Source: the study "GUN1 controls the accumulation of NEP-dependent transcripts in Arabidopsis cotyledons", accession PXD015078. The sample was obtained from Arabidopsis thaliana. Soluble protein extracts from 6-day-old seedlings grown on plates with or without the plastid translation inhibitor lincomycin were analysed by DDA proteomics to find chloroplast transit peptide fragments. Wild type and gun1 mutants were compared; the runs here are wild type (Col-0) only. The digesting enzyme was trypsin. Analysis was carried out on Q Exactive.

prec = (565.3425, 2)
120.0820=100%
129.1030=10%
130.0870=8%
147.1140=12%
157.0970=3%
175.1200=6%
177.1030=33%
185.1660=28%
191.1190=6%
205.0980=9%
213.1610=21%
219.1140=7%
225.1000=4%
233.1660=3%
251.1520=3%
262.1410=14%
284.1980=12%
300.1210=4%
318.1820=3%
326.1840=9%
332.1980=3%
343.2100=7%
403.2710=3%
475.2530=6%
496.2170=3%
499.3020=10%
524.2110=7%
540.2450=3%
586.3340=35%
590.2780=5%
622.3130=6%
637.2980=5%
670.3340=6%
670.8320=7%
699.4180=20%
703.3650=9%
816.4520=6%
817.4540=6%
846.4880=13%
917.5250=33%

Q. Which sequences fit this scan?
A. LVAFISGVPAR
ID confidence: high, 99%

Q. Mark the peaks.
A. Imm-F = 120.08, internal-GV-CO = 129.10, internal-GV = 157.10, y1 = 175.12, a2 = 185.17, internal-AF-CO = 191.12, b2 = 213.16, internal-AF = 219.11, b3 = 284.20, internal-VAF = 318.18, y3-NH3 = 326.18, internal-AFI = 332.20, y3 = 343.21, y5 = 499.30, y6 = 586.33, y7 = 699.42, y8 = 846.49, y9 = 917.53